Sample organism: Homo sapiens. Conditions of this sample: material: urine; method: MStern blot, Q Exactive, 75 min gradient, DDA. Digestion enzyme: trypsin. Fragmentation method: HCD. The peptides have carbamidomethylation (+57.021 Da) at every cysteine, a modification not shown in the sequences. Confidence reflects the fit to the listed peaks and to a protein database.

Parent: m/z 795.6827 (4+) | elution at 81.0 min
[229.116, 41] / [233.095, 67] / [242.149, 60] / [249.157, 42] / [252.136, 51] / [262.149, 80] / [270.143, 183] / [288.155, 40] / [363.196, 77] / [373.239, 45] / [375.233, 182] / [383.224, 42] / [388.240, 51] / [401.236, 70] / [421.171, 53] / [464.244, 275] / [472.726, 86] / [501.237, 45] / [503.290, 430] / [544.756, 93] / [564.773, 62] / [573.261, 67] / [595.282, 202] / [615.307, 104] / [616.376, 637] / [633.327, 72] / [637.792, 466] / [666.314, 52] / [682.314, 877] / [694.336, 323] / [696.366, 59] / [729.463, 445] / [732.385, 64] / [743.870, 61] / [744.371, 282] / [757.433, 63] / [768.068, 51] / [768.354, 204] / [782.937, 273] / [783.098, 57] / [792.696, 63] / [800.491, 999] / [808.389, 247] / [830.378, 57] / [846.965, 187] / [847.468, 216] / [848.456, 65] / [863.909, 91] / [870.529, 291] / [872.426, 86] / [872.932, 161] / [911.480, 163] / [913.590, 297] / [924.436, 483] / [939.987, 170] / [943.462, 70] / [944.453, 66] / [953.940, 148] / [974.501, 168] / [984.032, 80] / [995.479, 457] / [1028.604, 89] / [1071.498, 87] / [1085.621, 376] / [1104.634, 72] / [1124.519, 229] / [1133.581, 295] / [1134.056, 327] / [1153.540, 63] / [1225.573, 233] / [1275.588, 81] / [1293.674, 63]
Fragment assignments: y2 +SR 262.149 | y3 +L 375.233 | y4 +Q 503.290 | y5 +L 616.376 | y6 +L 729.463 | y7 +A 800.491 | y8 +I 913.590 | y9 +D 1028.604 | y10 +G 1085.621 | b3 +VST 288.155 | b4 +L 401.236 | b7 +KDI 757.433 | b8 +I 870.529 | b10 +PH 1104.634 | b14++ 782.937 | b15++ +Q 846.965 | b16++ +E 911.480 | b17++ +G 939.987 | b21++ 1133.581 | b3-H2O 270.143 | b4-H2O 383.224 | b18-H2O++ 974.501 | a4 373.239 | internal-DI 229.116 | internal-LQ 242.149 | b15++ 13C 847.468
Best match: VSTLKDIIPHPSYLQEGSQGDIALLQLSR at M+1, probability 85%
Modified residues: none
Molecular formula: C141H232N38O45
Calculated mass: 3177.7034 Da
Intensity explained: 46%
Bonds covered: 18 of 28
Taxon: Homo sapiens
Precursor neutral mass: 3178.702 Da (M+1 peak)
Order not fixed by the main ion series: V1-T3, K5-I7, P9-H10, P11-L14, S18-Q19, S28-R29